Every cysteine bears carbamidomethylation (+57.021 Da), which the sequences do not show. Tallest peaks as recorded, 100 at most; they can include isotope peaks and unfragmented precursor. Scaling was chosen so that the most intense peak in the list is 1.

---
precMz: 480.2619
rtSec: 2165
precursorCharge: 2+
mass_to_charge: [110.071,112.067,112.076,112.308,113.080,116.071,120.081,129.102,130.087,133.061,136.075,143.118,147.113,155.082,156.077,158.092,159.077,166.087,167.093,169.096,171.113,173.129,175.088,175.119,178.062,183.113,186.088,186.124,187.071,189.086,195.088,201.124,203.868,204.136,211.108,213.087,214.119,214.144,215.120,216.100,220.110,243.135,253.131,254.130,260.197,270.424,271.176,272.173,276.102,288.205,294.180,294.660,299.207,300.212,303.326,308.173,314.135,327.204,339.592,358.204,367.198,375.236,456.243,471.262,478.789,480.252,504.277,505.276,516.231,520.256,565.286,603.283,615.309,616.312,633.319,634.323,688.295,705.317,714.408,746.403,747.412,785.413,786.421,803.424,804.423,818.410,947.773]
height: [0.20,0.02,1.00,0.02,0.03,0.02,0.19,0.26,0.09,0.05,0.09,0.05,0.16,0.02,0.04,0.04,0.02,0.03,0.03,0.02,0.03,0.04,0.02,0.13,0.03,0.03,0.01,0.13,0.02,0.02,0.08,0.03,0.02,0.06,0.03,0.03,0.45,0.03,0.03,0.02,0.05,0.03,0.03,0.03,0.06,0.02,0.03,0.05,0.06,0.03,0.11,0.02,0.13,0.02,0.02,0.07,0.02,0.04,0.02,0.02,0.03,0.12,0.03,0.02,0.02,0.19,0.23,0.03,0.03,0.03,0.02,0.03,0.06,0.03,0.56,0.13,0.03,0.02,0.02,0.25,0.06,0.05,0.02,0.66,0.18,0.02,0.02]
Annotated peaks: [(803.42, "y7"), (633.32, "y5"), (214.12, "b2"), (129.10, "a1"), (746.40, "y6"), (504.28, "y4"), (804.42, "y7 iso1"), (175.12, "y1"), (299.21, "a3"), (186.12, "a2"), (634.32, "y5 iso1"), (375.24, "y3"), (747.41, "y6 iso1"), (615.31, "y5-H2O"), (220.11, "b4-NH3++"), (143.12, "int. GI-CO"), (158.09, "y1-NH3"), (327.20, "b3"), (173.13, "int. SL-CO"), (183.11, "int. SL-H2O"), (288.21, "y2"), (201.12, "int. SL"), (243.14, "int. IE"), (456.24, "b4"), (505.28, "y4 iso1"), (616.31, "y5-H2O iso1"), (271.18, "y2-NH3"), (215.12, "b2 iso1"), (171.11, "int. GI"), (300.21, "a3 iso1")]
Rank 1: K[+27.9949]GIEESLR (90%)
PTMs: formylation on K1 | Precursor error: +0.9 ppm | Matched intensity: 53% | Cleavages seen: 7 of 7 | From protein: Hydroxyacyl-coenzyme A dehydrogenase, mitochondrial (HADH, Q16836) | Position in protein: 68-75 | Species: Homo sapiens

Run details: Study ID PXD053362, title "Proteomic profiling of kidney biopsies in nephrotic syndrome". The sample comes from Homo sapiens. The sample: material: laser-microdissected kidney biopsy tissue (FFPE); clinical group: idiopathic nephrotic syndrome. Digestion enzyme: trypsin. The instrument in this experiment was Orbitrap Exploris 480; ions were fragmented by HCD.